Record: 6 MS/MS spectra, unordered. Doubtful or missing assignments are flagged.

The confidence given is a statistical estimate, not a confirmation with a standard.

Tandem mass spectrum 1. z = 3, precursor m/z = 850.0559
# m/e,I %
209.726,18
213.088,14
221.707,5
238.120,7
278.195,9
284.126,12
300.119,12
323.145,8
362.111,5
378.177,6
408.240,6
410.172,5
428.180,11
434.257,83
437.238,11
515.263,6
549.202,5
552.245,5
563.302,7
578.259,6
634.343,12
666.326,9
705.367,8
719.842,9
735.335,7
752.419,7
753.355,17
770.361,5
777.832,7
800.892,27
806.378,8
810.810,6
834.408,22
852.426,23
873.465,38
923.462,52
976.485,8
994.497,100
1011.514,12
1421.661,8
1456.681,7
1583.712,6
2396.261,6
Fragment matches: 434.26 y4 | 563.30 y5 | 634.34 y6 | 705.37 y7 | 873.47 y9 | 437.24 y9²⁺ | 777.83 y16²⁺ | 323.15 b4 | 666.33 b7 | 753.36 b8 | 852.43 b9 | 923.46 b10 | 994.50 b11 | 1421.66 b16 | 515.26 y11-H3PO4²⁺ | 1456.68 y16-H3PO4 | 735.34 b8-H2O | 834.41 b9-H2O | 976.49 b11-H2O | 213.09 PD internal | 284.13 APD internal | 300.12 PDS internal | 428.18 PDSGA internal
Rank 1: GGAHLTESVAAPDSGASS(+79.97)PAAAEPGEK(+4.03) (confidence 0.80); else GGAHLTESVAAPDSGAS(+79.97)SPAAAEPGEK(+4.03) (confidence 0.10)
Source protein: Mitogen-activated protein kinase kinase kinase 1 (MAP3K1, Q13233)
Position in protein: 120-146
Observed mass: 2547.146 Da

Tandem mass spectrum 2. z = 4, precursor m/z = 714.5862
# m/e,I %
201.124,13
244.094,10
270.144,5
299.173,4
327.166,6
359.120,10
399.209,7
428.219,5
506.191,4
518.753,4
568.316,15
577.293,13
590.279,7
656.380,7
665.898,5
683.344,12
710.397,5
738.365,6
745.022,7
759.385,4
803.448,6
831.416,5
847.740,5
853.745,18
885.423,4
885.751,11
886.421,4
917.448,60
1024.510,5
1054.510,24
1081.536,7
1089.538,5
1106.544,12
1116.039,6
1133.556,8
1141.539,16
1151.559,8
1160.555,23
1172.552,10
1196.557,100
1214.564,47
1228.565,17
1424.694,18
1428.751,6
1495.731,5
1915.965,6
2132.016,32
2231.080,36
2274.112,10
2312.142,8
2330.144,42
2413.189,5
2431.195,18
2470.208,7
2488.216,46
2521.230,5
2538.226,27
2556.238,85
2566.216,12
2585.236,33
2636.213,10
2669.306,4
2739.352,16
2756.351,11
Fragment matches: 568.32 y5 | 683.34 y6 | 917.45 y8 | 1054.51 y9 | 1141.54 y10 | 1228.57 y11 | 1424.69 y13 | 1495.73 y14 | 2132.02 y19 | 2231.08 y20 | 1116.04 y20²⁺ | 2330.14 y21 | 2431.20 y22 | 2488.22 y23 | 885.75 y24³⁺ | 201.12 b2 | 518.75 y9-H2O²⁺ | 2312.14 y21-H2O | 2413.19 y22-H2O | 2470.21 y23-H2O | 270.14 b3-H3PO4 | 327.17 b4-H3PO4 | 428.22 b5-H3PO4
Rank 1: SLS(+79.97)GTVVSER(+6.02)EEAPVSSHSFDSSNVR(+6.02) (confidence 0.85); else SLSGT(+79.97)VVSER(+6.02)EEAPVSSHSFDSSNVR(+6.02) (confidence 0.10)
Source protein: Ubiquitin carboxyl-terminal hydrolase 54 (USP54, Q70EL1)
Position in protein: 1418-1443
Observed mass: 2854.316 Da

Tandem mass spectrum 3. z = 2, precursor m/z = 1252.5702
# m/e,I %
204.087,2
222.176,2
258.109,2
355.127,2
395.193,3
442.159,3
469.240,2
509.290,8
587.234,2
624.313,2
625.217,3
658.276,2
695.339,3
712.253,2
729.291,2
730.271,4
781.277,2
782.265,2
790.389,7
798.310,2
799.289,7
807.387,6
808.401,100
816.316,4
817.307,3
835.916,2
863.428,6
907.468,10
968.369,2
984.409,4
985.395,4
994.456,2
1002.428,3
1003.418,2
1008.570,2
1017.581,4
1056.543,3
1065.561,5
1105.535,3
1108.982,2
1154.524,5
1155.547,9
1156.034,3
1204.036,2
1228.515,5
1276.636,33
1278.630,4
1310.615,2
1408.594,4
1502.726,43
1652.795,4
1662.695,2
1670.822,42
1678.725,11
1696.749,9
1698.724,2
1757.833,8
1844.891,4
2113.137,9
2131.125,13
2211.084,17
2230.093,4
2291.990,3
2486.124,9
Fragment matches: 222.18 y2 | 509.29 y5 | 624.31 y6 | 808.40 y8 | 907.47 y9 | 1276.64 y13 | 1502.73 y15 | 1670.82 y17 | 835.92 y17²⁺ | 1844.89 y19 | 258.11 b2 | 1228.52 b12 | 1696.75 b17 | 790.39 y8-H2O | 1652.80 y17-H2O | 355.13 b3-NH3 | 442.16 b4-NH3 | 729.29 b7-H2O | 730.27 b7-NH3 | 816.32 b8-H2O | 817.31 b8-NH3 | 984.41 b10-H2O | 985.40 b10-NH3 | 1678.73 b17-H2O | 395.19 PAPE internal | 469.24 PNSAV internal | 587.23 PSDGTE internal
Rank 1: QENSSNSSPAPEPNSAVPSDGTEAK(+4.03) (confidence 0.90)
Source protein: B-cell CLL/lymphoma 7 protein family member A (BCL7A, Q4VC05)
Position in protein: 107-131
Observed mass: 2503.126 Da

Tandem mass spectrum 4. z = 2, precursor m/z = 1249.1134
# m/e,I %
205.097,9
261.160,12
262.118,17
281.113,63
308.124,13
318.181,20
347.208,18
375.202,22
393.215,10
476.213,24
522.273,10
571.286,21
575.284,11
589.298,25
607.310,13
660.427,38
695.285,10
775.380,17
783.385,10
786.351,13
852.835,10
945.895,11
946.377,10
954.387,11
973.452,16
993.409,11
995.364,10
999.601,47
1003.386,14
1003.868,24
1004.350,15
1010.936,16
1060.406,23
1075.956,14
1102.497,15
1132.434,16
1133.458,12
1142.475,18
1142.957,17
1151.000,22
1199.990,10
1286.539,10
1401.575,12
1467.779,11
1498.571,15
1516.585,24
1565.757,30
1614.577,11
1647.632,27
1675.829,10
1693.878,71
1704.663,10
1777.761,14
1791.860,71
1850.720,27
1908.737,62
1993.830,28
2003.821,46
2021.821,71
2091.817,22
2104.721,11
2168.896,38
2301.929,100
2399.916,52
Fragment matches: 660.43 y6 | 999.60 y9 | 1565.76 y14 | 783.39 y14²⁺ | 1791.86 y16 | 308.12 b3 | 607.31 b6 | 1467.78 y14-H3PO4 | 1693.88 y16-H3PO4 | 589.30 b6-H2O
Rank 1: SYGLSVVPEPAGC(+57.02)T(+79.97)PELPGEIIK(+4.03) (confidence 0.90)
Source protein: Ribonuclease 3 (DROSHA, Q9NRR4)
Position in protein: 317-339
Observed mass: 2496.212 Da

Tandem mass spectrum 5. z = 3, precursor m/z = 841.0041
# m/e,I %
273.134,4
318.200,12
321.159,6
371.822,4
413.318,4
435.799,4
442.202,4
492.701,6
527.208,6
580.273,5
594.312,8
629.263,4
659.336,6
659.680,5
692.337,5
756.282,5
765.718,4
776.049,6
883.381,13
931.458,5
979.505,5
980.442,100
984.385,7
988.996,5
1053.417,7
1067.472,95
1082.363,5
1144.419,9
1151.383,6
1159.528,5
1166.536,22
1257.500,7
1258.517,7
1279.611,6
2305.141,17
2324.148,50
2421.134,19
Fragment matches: 318.20 y2 | 594.31 y4 | 883.38 y6 | 442.20 y6²⁺ | 980.44 y7 | 1067.47 y8 | 1166.54 y9 | 1279.61 y10 | 1082.36 b9 | 756.28 b7-H3PO4 | 984.39 b9-H3PO4 | 492.70 b9-H3PO4²⁺ | 1144.42 b10-H3PO4 | 1257.50 b11-H3PO4 | 629.26 b11-H3PO4²⁺ | 1053.42 b18-H3PO4²⁺
Rank 1: S(+79.97)AS(+79.97)PHDVDLC(+57.02)LVSPC(+57.02)EFEHR(+6.02) (confidence 0.90)
Source protein: Microtubule-associated protein 1S (MAP1S, Q66K74)
Position in protein: 729-748
Observed mass: 2519.990 Da

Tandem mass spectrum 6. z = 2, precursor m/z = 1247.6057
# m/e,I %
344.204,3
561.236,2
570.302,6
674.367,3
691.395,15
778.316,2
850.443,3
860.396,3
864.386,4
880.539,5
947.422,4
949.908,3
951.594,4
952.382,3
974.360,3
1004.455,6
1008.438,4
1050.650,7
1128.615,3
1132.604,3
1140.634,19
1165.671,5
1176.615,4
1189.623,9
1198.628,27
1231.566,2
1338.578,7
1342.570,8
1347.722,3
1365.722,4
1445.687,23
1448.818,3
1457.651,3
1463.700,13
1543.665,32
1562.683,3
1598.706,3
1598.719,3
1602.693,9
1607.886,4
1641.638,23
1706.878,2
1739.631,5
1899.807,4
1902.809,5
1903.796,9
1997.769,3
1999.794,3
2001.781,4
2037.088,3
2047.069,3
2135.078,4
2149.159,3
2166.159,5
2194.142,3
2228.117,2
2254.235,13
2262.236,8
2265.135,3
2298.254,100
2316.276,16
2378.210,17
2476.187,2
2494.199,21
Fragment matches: 691.40 y6 | 880.54 y8 | 1050.65 y10 | 1165.67 y11 | 1543.67 b12 | 674.37 y6-NH3 | 1448.82 y14-H3PO4 | 2135.08 y19-H3PO4 | 850.44 b7-H3PO4 | 1231.57 b10-H3PO4 | 1198.63 precursor-H3PO4²⁺
Rank 1: K(+4.03)ES(+79.97)K(+4.03)EEETS(+79.97)IDVAGK(+4.03)PNEVTK(+4.03) (confidence 0.50); else K(+4.03)ES(+79.97)K(+4.03)EEET(+79.97)SIDVAGK(+4.03)PNEVTK(+4.03) (confidence 0.35); else K(+4.03)ESK(+4.03)EEET(+79.97)S(+79.97)IDVAGK(+4.03)PNEVTK(+4.03) (confidence 0.05)
Source protein: Monocarboxylate transporter 1 (SLC16A1, P53985)
Position in protein: 459-479
Observed mass: 2493.197 Da

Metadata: Origin (species): Homo sapiens. SDS/TCEP lysis, SP3 digestion with Lys-C/trypsin, TiO2 then Fe-NTA phosphopeptide enrichment, high-pH C18 fractionation into 12 concatenated fractions; SILAC (light/medium/heavy) analysed on Q Exactive HF-X. The proteins underwent trypsin digestion. Instrument used: Q Exactive HF-X. The peak lists were processed by MaxQuant, which moves fragments of known charge to their 1+ m/z.